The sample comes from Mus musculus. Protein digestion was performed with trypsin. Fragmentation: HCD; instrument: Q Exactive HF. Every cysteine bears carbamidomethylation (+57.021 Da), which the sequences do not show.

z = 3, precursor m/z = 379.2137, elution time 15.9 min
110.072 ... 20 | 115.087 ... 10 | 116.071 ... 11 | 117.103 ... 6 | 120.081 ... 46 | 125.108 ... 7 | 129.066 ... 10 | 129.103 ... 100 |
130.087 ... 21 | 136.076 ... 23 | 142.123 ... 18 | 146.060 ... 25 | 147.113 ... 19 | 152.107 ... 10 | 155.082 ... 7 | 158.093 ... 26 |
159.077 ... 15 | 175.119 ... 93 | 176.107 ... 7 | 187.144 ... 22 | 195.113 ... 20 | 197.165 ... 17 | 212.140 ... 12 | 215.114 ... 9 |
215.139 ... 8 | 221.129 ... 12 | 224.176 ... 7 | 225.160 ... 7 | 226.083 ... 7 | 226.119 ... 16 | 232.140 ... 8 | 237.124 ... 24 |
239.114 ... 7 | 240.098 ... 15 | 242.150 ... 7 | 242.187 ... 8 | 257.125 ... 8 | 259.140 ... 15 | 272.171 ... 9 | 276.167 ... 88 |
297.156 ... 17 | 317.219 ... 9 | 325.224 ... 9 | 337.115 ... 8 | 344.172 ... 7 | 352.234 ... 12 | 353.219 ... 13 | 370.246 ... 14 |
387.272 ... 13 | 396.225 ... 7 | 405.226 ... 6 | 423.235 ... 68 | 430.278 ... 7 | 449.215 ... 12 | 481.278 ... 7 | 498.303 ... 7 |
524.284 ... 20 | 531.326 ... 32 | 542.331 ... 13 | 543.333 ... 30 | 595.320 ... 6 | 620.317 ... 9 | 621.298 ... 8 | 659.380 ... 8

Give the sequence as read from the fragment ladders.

The precursor's neutral mass is 1134.619 Da, given m/z 379.2137 and charge 3+.

y ladder (C-terminus first), start = water + proton (19.018):
y1 175.119: +156.101 = R
y2 276.167: +101.048 = T
y3 423.235: +147.068 = F
y4 524.284: +101.049 = T
From the final y ion to the whole peptide (MH+): 611.34 = a gap, not read here

b series, N-terminal residue first, counted from a proton (1.007):
b2 242.187: +241.180 = maybe K + L/I; order not shown
b3 370.246: +128.059 = Q
b4 498.303: +128.057 = Q

From b 498.303, y 524.284 and the neutral mass: 114.05 = N

Combined: (241.180 Da)QQNTFTR. These steps give only the mass of each gap.

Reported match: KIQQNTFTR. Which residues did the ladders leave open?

241.180 = KI (calculated 241.179)
Total: 1134.615 Da calculated, 1134.619 Da from the precursor.

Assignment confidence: confident, 99%
Peaks accounted for: 120.081 -> immonium F, 158.093 -> y1-NH3, 175.119 -> y1, 224.176 -> b2-H2O, 225.160 -> b2-NH3, 242.150 -> internal-IQ, 242.187 -> b2, 257.125 -> internal-QQ, 259.140 -> y2-NH3, 276.167 -> y2, 352.234 -> b3-H2O, 353.219 -> b3-NH3, 370.246 -> b3, 405.226 -> y3-H2O, 423.235 -> y3, 481.278 -> b4-NH3, 498.303 -> b4, 524.284 -> y4, 595.320 -> b5-NH3, 620.317 -> y5-H2O, 621.298 -> y5-NH3